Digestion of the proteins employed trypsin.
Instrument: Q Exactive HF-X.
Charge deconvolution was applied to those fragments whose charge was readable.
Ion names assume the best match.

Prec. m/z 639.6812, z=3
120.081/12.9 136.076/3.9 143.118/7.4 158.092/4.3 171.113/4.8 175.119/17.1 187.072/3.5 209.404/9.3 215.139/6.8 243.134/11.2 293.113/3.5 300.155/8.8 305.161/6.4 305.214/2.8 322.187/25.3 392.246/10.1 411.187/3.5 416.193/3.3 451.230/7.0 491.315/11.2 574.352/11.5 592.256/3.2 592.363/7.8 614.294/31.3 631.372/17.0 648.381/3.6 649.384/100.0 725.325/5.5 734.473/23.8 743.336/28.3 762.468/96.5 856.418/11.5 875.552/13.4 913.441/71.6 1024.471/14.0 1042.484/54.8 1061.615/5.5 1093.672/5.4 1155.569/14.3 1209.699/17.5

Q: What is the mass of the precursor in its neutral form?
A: M = (m/z − 1.00728) × 3 = 1916.022 Da.

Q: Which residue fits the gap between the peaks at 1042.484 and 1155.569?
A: gap=113.085; residue=leucine or isoleucine (L/I); residue mass=113.084

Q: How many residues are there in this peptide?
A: 14 residues.

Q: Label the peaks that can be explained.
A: y1 175.119 | y2 322.187 | y3 451.230 | y4 614.294 | y5 743.336 | y6 856.418 | y7 913.441 | y8 1042.484 | y9 1155.569 | b1 392.246 | b2 491.315 | b3 592.363 | b4 649.384 | b5 762.468 | b6 875.552 | b8 1061.615 | y1-NH3 158.092 | y2-NH3 305.161 | y5-H2O 725.325 | y8-H2O 1024.471 | b3-H2O 574.352 | b4-H2O 631.372 | a5 734.473 | GL-CO internal 143.118 | GL internal 171.113 | EG internal 187.072 | IE-CO internal 215.139 | IE internal 243.134 | EY internal 293.113 | IEG internal 300.155 | imm F 120.081 | imm Y 136.076 | cleaved tag 305.214

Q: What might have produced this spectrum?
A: [TMTpro]-SVTGLIEGLEYEFR
Reliability: 99%

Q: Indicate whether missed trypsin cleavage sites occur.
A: Zero missed sites.

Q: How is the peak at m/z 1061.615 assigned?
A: At m/z 1061.615 the ion is b8, which denotes the first 8 residues (SVTGLIEG), charge 1+.

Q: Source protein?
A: Titin (TTN, A0A9F5I8Y1), residues 30179 to 30192.